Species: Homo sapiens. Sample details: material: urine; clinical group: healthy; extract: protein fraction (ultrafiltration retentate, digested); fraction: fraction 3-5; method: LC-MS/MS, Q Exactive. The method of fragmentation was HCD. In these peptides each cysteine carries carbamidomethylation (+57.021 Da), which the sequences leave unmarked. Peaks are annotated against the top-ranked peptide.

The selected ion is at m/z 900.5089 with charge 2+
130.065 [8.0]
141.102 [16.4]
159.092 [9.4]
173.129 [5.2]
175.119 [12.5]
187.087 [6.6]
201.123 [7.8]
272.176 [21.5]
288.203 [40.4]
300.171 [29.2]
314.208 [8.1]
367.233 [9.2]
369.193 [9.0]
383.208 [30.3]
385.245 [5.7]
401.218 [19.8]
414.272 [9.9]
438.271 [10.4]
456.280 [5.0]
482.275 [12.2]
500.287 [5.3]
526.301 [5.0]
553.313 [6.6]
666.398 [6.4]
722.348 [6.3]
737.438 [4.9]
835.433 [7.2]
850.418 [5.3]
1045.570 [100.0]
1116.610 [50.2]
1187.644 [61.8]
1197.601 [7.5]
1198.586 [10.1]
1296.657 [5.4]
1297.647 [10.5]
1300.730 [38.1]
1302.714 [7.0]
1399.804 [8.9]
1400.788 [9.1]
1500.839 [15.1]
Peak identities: 175.119: y1 +R, 288.203: y2 +L, 722.348: y6, 835.433: y7 +L, 1045.570: y9 +PL, 1116.610: y10 +A, 1187.644: y11 +A, 1300.730: y12 +L, 1399.804: y13 +V, 1500.839: y14 +T, 300.171: b2 +LW, 401.218: b3 +T, 500.287: b4 +V, 383.208: b3-H2O, 482.275: b4-H2O, 666.398: b6-H2O, 737.438: b7-H2O, 272.176: a2, 173.129: internal TV-CO, 201.123: internal TV, 314.208: internal TVL, 385.245: internal TVLA, 159.092: immonium W
Putative IDs:
* LWTVLAAPLLMSTDLR: near certain
Calculated monoisotopic mass: 1799.0015 Da
Backbone bonds with an ion: 10 of 15
Protein match: Alpha-N-acetylgalactosaminidase (NAGA, P17050)
Protein's organism: Homo sapiens
Observed mass: 1799.003 Da
Residues whose order the peaks leave open: L1-W2, P8-L9, M11-D14